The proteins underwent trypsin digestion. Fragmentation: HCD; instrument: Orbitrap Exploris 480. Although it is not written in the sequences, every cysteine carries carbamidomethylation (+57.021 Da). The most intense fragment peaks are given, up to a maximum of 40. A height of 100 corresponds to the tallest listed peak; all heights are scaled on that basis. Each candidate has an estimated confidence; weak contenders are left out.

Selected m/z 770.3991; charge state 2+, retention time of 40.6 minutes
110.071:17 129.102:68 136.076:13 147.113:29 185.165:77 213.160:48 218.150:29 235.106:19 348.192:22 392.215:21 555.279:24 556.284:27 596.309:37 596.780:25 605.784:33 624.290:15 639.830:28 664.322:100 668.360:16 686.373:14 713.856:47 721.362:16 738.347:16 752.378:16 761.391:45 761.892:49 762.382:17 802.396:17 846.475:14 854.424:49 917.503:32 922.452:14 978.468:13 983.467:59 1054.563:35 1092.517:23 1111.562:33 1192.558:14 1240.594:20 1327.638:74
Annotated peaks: y1 +K at 147.113; y4 +GST at 392.215; y5 +Y at 555.279; y6 +I at 668.360; y8 +GE at 854.424; y9 +E at 983.467; y10 +K at 1111.562; y10²⁺ at 556.284; y11 +E at 1240.594; y12 +S at 1327.638; y12²⁺ at 664.322; y13²⁺ +V at 713.856; b2 +IV at 213.160; b6 at 686.373; y1-H2O at 129.102; a2 at 185.165; p-H2O²⁺ at 761.391; p-NH3²⁺ at 761.892; imm. Y at 136.076
Sequence: IVSEKEGEIYGSTK
Estimated confidence: 99%
Formula: C67H110N16O25
Precursor error: +0.5 ppm
Share of listed intensity explained: 64%
Bonds covered: 10 of 13
Order not fixed by the main ion series: G7-E8, G11-T13